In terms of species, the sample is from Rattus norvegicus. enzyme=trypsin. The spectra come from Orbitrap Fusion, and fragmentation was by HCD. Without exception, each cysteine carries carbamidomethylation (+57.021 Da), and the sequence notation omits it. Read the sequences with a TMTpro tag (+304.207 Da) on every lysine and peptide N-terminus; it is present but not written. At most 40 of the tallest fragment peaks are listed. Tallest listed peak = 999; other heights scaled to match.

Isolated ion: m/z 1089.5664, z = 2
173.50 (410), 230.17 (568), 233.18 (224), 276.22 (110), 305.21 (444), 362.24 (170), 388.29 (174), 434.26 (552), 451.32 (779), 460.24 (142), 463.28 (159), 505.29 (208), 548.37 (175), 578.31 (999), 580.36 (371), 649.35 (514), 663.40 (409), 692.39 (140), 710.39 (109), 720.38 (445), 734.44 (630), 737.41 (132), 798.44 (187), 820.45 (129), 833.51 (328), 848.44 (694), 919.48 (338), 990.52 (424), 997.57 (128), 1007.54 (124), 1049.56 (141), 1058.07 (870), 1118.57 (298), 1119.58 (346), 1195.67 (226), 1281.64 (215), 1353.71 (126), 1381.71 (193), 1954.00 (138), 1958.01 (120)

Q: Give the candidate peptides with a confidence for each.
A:
  GTDAAQAAQYVAM(+15.99)EK (confidence 99%)

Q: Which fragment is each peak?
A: b3 at 578.31, y1 at 451.32, b6 at 848.44, y4-CH4SO at 734.44, b4 at 649.35, b5 at 720.38, intact tag at 305.21, b8 at 990.52, y3-CH4SO at 663.40, y2 at 580.36, b9 iso1 at 1119.58, b7 at 919.48, y5-CH4SO at 833.51, b9 at 1118.57, y8-CH4SO at 1195.67, b10 at 1281.64, y4 at 798.44, b1 at 362.24, b2 at 463.28, a5 at 692.39, a6 at 820.45

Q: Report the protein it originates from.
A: Enhancer trap locus 4 (Etl4, A0A8I6GEH8), residues 880 to 894 (not unique: other genes encoding it, 1).

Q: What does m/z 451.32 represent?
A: The peak at m/z 451.32 is the ion y1, which here means the last residue (K), charge 1+.

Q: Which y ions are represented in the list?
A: y1, y2 and y4.

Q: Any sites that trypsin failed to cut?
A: There are none.